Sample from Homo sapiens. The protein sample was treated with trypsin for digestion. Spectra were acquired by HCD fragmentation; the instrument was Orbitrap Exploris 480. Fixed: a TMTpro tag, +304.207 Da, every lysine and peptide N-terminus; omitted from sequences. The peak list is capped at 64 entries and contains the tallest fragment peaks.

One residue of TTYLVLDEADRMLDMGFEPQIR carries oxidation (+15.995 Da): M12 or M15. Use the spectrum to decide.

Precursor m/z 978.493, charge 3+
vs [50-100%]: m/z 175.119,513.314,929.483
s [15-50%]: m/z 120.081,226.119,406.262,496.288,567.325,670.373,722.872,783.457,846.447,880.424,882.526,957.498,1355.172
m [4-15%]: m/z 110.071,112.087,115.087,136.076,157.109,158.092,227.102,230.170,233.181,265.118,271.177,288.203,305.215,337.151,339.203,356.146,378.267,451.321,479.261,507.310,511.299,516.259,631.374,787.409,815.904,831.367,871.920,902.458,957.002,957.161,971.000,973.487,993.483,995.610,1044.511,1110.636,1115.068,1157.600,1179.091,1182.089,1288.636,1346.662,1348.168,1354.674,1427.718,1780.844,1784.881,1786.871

The modification lies on M15, hence TTYLVLDEADRMLDM[+15.9949]GFEPQIR. The observation of b14^2 at 971.000 and y8 at 993.483 is consistent with M15 and inconsistent with M12.

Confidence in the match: 0.99
Assignments:
112.087,imm R-NH3
120.081,imm F
136.076,imm Y
157.109,y1-H2O
158.092,y1-NH3
175.119,y1
226.119,internal PQ
227.102,internal EP
265.118,internal TY
271.177,y2-NH3
288.203,y2
305.215,whole tag
339.203,internal PQI
378.267,a1
406.262,b1
496.288,y4-NH3
507.310,b2
513.314,y4
516.259,internal DRML
670.373,b3
783.457,b4
846.447,y7
882.526,b5
929.483,y8-CH4SO
957.161,precursor-CH4SO^3
957.498,precursor-CH4SO^3 iso1
971.000,b14^2
993.483,y8
995.610,b6
1044.511,b15^2
1110.636,b7
1157.600,y10-CH4SO
1288.636,y11-CH4SO